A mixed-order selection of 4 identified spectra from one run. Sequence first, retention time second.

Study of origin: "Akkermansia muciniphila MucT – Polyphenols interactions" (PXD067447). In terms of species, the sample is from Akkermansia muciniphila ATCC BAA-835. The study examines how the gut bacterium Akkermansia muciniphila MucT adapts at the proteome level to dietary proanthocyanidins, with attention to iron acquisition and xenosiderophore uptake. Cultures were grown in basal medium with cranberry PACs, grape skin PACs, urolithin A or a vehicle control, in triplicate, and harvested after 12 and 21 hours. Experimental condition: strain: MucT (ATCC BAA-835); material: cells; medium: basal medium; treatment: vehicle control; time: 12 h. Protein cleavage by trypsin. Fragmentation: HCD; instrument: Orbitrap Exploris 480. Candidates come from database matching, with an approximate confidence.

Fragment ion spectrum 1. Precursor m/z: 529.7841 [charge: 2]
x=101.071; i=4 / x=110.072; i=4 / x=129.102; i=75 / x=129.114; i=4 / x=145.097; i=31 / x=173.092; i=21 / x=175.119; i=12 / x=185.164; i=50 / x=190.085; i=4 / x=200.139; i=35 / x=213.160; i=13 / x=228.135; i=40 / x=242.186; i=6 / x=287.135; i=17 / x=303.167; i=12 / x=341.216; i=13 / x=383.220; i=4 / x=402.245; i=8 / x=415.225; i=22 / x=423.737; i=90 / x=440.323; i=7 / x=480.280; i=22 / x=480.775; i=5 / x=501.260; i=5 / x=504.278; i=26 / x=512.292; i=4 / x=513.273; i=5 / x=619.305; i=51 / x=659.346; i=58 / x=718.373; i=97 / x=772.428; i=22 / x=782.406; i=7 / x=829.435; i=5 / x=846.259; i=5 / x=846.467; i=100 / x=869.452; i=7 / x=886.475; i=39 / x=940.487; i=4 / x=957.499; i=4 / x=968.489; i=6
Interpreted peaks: [(175.119, "y1 +R"), (402.245, "y3 +LN"), (659.346, "y5 +EQ"), (772.428, "y6 +I"), (886.475, "y7 +N"), (173.092, "b2 +TA"), (287.135, "b3 +N"), (512.292, "y4-H2O"), (513.273, "y4-NH3"), (869.452, "y7-NH3"), (940.487, "y8-NH3"), (145.097, "a2"), (101.071, "Q immonium"), (129.114, "R immonium")]
Match: TANIEQLNR
Match confidence: 0.99
Likely co-fragmented peptide: VIKVDSIER (2+), giving b2 213.160, b4 440.323, y4 504.278, y5 619.305, y6 718.373, y7 846.467
Elution time: 15.0 minutes

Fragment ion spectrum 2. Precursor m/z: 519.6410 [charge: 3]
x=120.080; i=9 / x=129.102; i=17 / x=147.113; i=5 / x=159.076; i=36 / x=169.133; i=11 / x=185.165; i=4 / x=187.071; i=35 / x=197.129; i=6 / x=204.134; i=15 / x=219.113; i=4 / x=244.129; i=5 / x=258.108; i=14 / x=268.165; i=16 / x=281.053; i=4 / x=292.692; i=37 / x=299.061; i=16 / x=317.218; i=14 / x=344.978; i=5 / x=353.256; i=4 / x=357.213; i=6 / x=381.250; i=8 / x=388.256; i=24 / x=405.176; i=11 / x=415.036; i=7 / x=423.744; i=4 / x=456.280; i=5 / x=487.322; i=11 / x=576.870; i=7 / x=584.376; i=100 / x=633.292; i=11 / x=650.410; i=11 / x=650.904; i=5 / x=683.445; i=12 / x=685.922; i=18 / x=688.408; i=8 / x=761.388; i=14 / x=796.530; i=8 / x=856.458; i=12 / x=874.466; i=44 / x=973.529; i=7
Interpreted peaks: [(147.113, "y1 +K"), (204.134, "y2 +G"), (317.218, "y3 +L"), (388.256, "y4 +A"), (487.322, "y5 +V"), (584.376, "y6 +P"), (292.692, "y6++"), (683.445, "y7 +V"), (796.530, "y8 +L"), (576.870, "y11++ +LDK"), (650.410, "y12++ +F"), (685.922, "y13++ +A"), (187.071, "b2 +DA"), (258.108, "b3 +A"), (405.176, "b4 +F"), (633.292, "b6 +LD"), (761.388, "b7 +K"), (874.466, "b8 +L"), (973.529, "b9 +V"), (129.102, "y1-H2O"), (856.458, "b8-H2O"), (159.076, "a2"), (169.133, "internal VP-CO"), (197.129, "internal VP"), (219.113, "internal AF"), (244.129, "internal DK"), (268.165, "internal PVA"), (357.213, "internal LDK"), (381.250, "internal PVAL"), (456.280, "internal DKLV"), (120.080, "F immonium")]
Match: DAAFLDKLVPVALGK
Match confidence: 0.99
Elution time: 42.4 minutes

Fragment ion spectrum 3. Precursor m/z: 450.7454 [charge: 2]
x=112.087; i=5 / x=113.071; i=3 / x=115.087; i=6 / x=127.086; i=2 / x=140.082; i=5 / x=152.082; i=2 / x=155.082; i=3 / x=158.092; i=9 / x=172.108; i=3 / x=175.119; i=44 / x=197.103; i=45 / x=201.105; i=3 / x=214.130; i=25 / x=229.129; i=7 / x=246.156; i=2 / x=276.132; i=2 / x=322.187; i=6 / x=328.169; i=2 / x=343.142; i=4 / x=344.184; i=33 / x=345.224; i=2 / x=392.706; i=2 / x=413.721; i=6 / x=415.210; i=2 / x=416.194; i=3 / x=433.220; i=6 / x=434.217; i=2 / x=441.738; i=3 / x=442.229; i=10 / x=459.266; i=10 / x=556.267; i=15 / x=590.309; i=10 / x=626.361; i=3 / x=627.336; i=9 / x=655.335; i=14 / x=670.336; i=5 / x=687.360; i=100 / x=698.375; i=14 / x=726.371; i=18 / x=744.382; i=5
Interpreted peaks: [(175.119, "y1 +R"), (246.156, "y2 +A"), (345.224, "y3 +V"), (459.266, "y4 +N"), (590.309, "y5 +M"), (687.360, "y6 +P"), (344.184, "y6++"), (214.130, "b2 +GR"), (556.267, "b5 +PMN"), (655.335, "b6 +V"), (328.169, "b6++"), (726.371, "b7 +A"), (158.092, "y1-NH3"), (229.129, "y2-NH3"), (670.336, "y6-NH3"), (413.721, "y7-NH3++"), (197.103, "b2-NH3"), (627.336, "a6"), (698.375, "a7"), (441.738, "precursor-H2O++"), (343.142, "internal PMN"), (416.194, "internal MNVA"), (112.087, "R-NH3 immonium")]
Match: GRPMNVAR
Match confidence: 0.99
Elution time: 7.7 minutes

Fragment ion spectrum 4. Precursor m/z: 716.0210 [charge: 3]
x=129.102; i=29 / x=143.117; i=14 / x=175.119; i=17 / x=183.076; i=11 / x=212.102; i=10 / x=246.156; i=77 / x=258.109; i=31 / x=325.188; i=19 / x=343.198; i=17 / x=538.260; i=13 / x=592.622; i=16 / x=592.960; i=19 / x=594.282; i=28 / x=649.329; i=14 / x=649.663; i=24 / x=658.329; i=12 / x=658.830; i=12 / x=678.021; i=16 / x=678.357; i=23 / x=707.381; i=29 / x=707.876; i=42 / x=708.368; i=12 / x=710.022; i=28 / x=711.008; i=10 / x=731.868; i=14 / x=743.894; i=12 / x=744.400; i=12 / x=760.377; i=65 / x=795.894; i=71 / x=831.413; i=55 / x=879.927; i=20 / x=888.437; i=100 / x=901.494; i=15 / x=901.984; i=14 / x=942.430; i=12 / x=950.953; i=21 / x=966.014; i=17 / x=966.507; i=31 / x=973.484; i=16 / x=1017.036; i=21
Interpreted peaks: [(175.119, "y1 +R"), (246.156, "y2 +A"), (760.377, "y6"), (594.282, "y11++"), (658.329, "y12++ +K"), (731.868, "y13++ +F"), (795.894, "y15++ +AG"), (888.437, "y17++ +NA"), (973.484, "y19++ +GI"), (258.109, "b3 +EAG"), (831.413, "b9"), (950.953, "b19++"), (649.329, "y12-H2O++"), (879.927, "y17-NH3++"), (183.076, "b2-H2O"), (538.260, "b6-H2O"), (942.430, "b19-NH3++"), (710.022, "precursor-H2O+++"), (658.830, "y12++ isotope")]
Match: EAGINAAGFKPVACGDRQDAR
Match confidence: 0.99
Elution time: 19.9 minutes